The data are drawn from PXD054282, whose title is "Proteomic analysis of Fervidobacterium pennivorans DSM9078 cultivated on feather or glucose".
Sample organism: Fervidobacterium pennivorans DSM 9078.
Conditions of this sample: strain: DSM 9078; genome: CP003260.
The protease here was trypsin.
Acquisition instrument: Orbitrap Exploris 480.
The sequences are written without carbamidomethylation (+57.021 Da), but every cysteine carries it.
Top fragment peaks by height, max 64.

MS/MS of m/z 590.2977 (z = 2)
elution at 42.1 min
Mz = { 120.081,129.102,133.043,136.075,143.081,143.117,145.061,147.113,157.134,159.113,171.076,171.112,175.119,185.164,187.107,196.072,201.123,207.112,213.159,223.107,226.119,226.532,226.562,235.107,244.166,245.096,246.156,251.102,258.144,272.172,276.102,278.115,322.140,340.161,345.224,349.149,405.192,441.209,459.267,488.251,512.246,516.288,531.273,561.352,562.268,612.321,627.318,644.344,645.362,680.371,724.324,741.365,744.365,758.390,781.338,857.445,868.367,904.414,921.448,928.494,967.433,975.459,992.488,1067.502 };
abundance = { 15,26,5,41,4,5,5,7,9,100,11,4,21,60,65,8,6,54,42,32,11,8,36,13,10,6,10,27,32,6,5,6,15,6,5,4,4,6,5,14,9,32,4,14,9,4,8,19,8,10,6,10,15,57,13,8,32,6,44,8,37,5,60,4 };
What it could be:
- IVVSGGFDEEK - 99%
Modifications: none
Monoisotopic mass: 1178.5819 Da
Error: -0.9 ppm
Share of listed intensity explained: 23%
Bonds covered: 5 of 10
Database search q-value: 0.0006
Fragment annotation: 147.113 is y(1), 405.192 is y(3), 781.338 is y(7), 868.367 is y(8), 967.433 is y(9), 213.159 is b(2), 129.102 is y(1)-H2O, 258.144 is y(2)-H2O, 185.164 is a(2), 349.149 is internal SGGF, 120.081 is imm. F